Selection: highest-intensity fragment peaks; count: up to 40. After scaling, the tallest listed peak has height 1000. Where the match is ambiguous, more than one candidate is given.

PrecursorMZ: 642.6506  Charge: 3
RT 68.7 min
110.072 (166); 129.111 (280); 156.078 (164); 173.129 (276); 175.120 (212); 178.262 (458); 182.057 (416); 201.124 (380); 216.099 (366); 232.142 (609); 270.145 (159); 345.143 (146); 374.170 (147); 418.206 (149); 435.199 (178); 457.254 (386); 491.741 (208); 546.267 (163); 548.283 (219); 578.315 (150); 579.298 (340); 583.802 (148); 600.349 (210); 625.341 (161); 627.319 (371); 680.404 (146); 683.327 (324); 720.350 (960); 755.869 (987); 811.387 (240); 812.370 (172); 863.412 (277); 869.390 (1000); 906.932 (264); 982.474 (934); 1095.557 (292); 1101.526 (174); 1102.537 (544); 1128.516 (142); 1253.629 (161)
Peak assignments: 869.390: y8; 755.869: y15 2+; 720.350: y14 2+; 982.474: y9; 232.142: y2; 201.124: b2; 627.319: y12 2+; 216.099: internal SQ; 683.327: y6; 1095.557: y10; 863.412: y17 2+; 173.129: a2; 906.932: y18 2+; 811.387: y16-NH3 2+; 548.283: y10 2+; 175.120: y1; 491.741: y9 2+; 435.199: y8 2+; 812.370: y7; 110.072: Imm-H; 546.267: y5; 1253.629: y12; 270.145: b3-H2O; 418.206: y4; 583.802: y11 2+; 374.170: internal SSQA; 345.143: internal AGES
Putative peptide: LSSQAGESAILGEHQADGR (prob. 99%)
Modifications: none
Chemical formula: C78H128N26O31
Precursor mass error: +3.2 ppm
Share of listed intensity explained: 73%
Source protein: Probable transcriptional regulator protein, ROK family (RHE_CH02052, Q2K8K0)
Position in protein: 260-278

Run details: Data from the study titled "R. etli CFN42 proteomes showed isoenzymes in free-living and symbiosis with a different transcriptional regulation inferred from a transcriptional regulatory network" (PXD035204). Biological source: Rhizobium etli CFN 42. Sample conditions: strain: CFN42; material: bacteroids from root nodules; setting: symbiosis with Phaseolus vulgaris; time: 18 days post-inoculation. The protease here was trypsin. These are HCD spectra acquired on LTQ.